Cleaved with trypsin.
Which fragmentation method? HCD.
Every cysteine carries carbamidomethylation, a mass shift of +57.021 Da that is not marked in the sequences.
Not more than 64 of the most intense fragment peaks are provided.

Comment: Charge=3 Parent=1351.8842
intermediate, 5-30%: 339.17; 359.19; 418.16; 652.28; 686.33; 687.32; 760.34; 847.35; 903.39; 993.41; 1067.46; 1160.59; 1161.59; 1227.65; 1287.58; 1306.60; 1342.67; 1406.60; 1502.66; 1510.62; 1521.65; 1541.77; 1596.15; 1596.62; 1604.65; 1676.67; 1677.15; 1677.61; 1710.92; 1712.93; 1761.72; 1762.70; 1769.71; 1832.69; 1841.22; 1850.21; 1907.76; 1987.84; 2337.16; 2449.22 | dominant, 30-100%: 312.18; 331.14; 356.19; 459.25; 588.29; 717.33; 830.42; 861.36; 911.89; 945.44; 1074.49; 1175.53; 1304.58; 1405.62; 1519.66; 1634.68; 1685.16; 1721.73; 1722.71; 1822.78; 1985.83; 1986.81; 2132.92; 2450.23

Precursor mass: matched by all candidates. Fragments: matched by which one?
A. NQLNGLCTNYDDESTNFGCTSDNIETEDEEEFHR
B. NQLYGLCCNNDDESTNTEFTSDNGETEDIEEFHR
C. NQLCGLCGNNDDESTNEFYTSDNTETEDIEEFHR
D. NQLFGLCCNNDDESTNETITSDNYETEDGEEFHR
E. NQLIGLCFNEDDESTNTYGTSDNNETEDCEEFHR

NQLCGLCGNNDDESTNEFYTSDNTETEDIEEFHR, labeled C.

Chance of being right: 99%
Explained peaks: {"312.18": "y2", "459.25": "y3", "588.29": "y4", "717.33": "y5", "830.42": "y6", "945.44": "y7", "1074.49": "y8", "1175.53": "y9", "1304.58": "y10", "1405.62": "y11", "1519.66": "y12", "760.34": "y12 2+", "1634.68": "y13", "1721.73": "y14", "861.36": "y14 2+", "1822.78": "y15", "911.89": "y15 2+", "1985.83": "y16", "993.41": "y16 2+", "2132.92": "y17", "1604.65": "y27 2+", "1769.71": "y30 2+", "356.19": "b3", "686.33": "b6", "903.39": "b8", "1502.66": "y12-NH3", "1510.62": "y25-NH3 2+", "1596.15": "y27-NH3 2+", "1841.22": "y31-NH3 2+", "339.17": "b3-NH3", "331.14": "int LCG", "418.16": "int TSDN"}